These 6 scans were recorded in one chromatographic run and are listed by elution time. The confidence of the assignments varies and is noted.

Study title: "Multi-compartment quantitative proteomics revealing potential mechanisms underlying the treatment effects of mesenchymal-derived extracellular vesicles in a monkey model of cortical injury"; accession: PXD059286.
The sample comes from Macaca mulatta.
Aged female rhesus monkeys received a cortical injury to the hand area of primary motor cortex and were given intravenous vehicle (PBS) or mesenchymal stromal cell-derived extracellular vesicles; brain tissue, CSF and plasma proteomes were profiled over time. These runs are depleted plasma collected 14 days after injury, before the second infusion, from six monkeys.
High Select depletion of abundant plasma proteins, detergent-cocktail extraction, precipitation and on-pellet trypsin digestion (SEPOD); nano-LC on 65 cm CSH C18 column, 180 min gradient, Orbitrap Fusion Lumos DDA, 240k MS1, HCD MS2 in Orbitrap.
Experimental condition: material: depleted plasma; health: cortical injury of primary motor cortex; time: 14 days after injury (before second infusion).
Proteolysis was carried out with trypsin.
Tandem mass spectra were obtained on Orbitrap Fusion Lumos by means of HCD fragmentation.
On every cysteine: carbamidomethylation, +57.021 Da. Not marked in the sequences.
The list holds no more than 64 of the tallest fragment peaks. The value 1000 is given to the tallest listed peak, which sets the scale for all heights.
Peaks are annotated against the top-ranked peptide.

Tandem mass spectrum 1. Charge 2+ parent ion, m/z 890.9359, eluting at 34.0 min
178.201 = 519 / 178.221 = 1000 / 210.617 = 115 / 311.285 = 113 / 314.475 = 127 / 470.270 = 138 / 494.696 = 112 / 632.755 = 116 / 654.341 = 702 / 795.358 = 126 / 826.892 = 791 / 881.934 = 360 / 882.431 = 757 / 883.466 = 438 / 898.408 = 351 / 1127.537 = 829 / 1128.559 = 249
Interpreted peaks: 1127.537 is b10 | 882.431 is precursor-17^2 | 654.341 is y5 | 883.466 is b8 | 881.934 is precursor-18^2 | 898.408 is y7 | 470.270 is b4
Interpretation: ALERGLQDEDGYRMK
Estimated confidence: about even, 60%
Alternatives: none in contention
Precursor neutral mass: 1779.857 Da

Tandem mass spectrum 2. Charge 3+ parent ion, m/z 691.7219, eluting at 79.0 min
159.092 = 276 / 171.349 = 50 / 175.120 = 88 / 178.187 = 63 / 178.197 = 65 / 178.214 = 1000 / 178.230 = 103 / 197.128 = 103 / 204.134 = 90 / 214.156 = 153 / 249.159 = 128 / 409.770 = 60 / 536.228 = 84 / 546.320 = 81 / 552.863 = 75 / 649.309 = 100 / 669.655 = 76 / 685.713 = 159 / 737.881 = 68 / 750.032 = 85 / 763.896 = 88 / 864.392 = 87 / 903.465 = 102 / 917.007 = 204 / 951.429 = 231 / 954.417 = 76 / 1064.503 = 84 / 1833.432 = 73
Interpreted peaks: 951.429 is y8 | 685.713 is precursor-18^3 | 214.156 is a2 | 649.309 is y5 | 175.120 is y1 | 864.392 is y7 | 536.228 is y4 | 1064.503 is y9 | 552.863 is b10-18^2
Interpretation: QLLDAKVKLISNTLCNSR
Estimated confidence: highly likely, 90%
Alternatives: none in contention
Modified residues: only the fixed ones
Bonds covered: 6 of 17
Precursor neutral mass: 2072.144 Da

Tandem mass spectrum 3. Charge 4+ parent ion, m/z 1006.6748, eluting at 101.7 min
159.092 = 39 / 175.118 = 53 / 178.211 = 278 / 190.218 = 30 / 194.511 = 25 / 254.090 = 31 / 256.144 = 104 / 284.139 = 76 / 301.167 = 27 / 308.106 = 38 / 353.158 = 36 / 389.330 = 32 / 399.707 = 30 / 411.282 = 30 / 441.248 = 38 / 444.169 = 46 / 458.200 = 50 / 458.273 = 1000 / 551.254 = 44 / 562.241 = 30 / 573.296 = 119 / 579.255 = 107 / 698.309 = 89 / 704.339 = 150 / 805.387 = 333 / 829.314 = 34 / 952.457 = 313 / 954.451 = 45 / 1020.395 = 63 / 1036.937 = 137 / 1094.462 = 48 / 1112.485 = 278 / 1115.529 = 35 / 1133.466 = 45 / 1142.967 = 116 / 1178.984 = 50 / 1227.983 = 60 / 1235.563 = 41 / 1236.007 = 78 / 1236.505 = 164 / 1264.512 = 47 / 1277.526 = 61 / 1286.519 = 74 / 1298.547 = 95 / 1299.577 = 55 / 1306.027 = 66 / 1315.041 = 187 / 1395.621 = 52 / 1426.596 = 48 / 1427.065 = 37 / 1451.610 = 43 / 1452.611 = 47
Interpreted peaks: 458.273 is y4 | 805.387 is y7 | 952.457 is y8 | 1112.485 is y9 | 1315.041 is b23^2 | 1236.505 is b21^2 M+1 | 704.339 is y6 | 1036.937 is b17^2 | 573.296 is y5 | 1142.967 is b19^2 | 579.255 is b5 | 256.144 is int(PW-28) | 1298.547 is y10 | 698.309 is y11^2 | 1236.007 is b21^2 | 284.139 is int(PW) | 1286.519 is b22^2 | 1306.027 is b23-18^2 | 1020.395 is b9 | 1277.526 is b22-18^2 | 175.118 is y1 | 1395.621 is y11 | 1094.462 is y9-18 | 1264.512 is y21-17^2 | 1452.611 is y12 | 444.169 is int(PWC) | 1133.466 is b10 | 551.254 is a5 | 159.092 is immonium W | 308.106 is int(CF) | 441.248 is y4-17
Interpretation: TPENHPNDDLTMNYCRNPDADTGPWCFTMDPSVR
Estimated confidence: highly likely, 90%
Alternatives: none in contention
Modified residues: only the fixed ones
Bonds covered: 16 of 33
Precursor neutral mass: 4022.670 Da

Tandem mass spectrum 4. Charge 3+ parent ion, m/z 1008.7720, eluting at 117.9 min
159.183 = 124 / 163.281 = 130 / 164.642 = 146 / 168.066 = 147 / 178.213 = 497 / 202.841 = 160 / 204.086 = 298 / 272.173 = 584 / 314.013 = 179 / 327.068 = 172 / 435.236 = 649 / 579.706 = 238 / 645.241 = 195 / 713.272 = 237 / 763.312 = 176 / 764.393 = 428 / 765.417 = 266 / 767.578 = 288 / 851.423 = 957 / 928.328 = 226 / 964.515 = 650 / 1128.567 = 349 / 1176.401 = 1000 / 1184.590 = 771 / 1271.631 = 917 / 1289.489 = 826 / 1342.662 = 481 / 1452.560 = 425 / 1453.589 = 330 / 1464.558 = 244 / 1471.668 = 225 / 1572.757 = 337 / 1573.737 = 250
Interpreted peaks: 1176.401 is b10 | 851.423 is y7 | 1271.631 is y11 | 1289.489 is b11 | 1184.590 is y10 | 964.515 is y8 | 435.236 is y3 | 272.173 is y2 | 1342.662 is y12 | 764.393 is y6 | 1452.560 is b12 | 1572.757 is y14 | 579.706 is b10-18^2 | 713.272 is b6 | 645.241 is b11^2
Interpretation: HSCQAECSSELYTEASGYISSLEYPR
Estimated confidence: highly likely, 90%
Alternatives: none in contention
Modified residues: only the fixed ones
Bonds covered: 12 of 25
Precursor neutral mass: 3023.294 Da

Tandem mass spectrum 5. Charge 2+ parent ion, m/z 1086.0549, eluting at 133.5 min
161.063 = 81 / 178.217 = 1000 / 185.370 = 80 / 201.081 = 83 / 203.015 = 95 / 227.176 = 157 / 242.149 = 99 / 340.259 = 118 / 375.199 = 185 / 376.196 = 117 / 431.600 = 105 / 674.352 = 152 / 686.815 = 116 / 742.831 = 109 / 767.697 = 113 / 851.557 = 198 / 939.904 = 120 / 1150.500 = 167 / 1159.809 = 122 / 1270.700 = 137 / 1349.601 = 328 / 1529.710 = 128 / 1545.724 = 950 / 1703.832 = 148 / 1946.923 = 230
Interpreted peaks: 1545.724 is y14 | 1349.601 is y12 | 375.199 is y3 | 1150.500 is y10 | 227.176 is b2 | 674.352 is y6 | 340.259 is b3 | 242.149 is int(LQ)
Interpretation: ILLQGTPVAQMTEDAIDAER
Estimated confidence: highly likely, 90%
Alternatives: none in contention
Modified residues: none
Bonds covered: 7 of 19
Precursor neutral mass: 2170.095 Da

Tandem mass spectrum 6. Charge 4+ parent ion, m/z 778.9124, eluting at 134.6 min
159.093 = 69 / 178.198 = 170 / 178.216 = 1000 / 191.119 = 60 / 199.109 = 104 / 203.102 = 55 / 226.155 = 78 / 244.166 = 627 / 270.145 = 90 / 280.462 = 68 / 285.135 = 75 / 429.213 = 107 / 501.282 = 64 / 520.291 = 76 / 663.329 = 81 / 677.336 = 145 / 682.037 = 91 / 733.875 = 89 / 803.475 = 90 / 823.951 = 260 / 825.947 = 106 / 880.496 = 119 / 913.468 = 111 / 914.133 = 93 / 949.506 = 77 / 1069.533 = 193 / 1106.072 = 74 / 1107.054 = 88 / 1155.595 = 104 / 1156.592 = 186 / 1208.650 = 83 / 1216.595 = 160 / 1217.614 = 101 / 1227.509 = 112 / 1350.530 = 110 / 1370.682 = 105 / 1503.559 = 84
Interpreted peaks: 244.166 is y2 | 823.951 is y14^2 | 1069.533 is b10 | 1216.595 is b11 | 677.336 is b12^2 | 880.496 is y15^2 | 199.109 is b2 | 1155.595 is b20^2 | 682.037 is y17^3 | 803.475 is y7 | 270.145 is b3 | 733.875 is b13^2 | 226.155 is y2-18 | 520.291 is b5 | 285.135 is int(HF) | 1106.072 is b19^2
Interpretation: TPALHFTSVDFHLPSREFQVPTFTIPK
Estimated confidence: highly likely, 90%
Alternatives: none in contention
Modified residues: none
Bonds covered: 10 of 26
Precursor neutral mass: 3111.620 Da